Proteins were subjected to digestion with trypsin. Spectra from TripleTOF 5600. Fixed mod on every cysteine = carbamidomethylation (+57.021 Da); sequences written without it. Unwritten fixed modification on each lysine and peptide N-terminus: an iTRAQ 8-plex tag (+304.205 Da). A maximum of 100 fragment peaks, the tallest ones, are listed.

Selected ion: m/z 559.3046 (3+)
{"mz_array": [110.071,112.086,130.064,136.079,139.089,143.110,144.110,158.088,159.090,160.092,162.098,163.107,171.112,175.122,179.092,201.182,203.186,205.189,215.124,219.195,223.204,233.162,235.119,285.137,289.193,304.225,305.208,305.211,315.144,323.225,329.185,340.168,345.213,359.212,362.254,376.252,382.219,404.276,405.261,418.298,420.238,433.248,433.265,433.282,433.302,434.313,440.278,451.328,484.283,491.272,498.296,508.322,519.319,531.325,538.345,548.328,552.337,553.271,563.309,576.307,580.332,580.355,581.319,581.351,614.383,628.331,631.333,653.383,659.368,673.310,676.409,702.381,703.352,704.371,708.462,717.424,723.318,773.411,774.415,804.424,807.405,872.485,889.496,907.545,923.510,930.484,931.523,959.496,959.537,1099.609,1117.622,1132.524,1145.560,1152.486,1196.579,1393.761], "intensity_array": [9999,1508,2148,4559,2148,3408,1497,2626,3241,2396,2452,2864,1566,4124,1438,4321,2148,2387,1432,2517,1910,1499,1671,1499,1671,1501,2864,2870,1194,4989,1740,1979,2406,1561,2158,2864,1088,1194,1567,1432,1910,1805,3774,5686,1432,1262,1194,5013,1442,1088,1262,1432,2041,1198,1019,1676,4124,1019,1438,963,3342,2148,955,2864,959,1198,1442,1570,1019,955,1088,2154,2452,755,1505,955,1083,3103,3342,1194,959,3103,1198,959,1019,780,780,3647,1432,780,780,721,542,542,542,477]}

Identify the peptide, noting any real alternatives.
QFHSVAAAWQAR - 0.99

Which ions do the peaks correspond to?
175.122 -> y(1)+ | 631.333 -> y(5)+ | 702.381 -> y(6)+ | 773.411 -> y(7)+ | 872.485 -> y(8)+ | 959.496 -> y(9)+ | 433.265 -> b(1)+ | 580.332 -> b(2)+ | 804.424 -> b(4)+ | 563.309 -> b(2)-NH3+ | 552.337 -> a(2)+ | 329.185 -> internal SVAA | 110.071 -> imm(H) | 112.086 -> imm(R-NH3) | 159.090 -> imm(W)

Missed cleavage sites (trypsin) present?
Zero.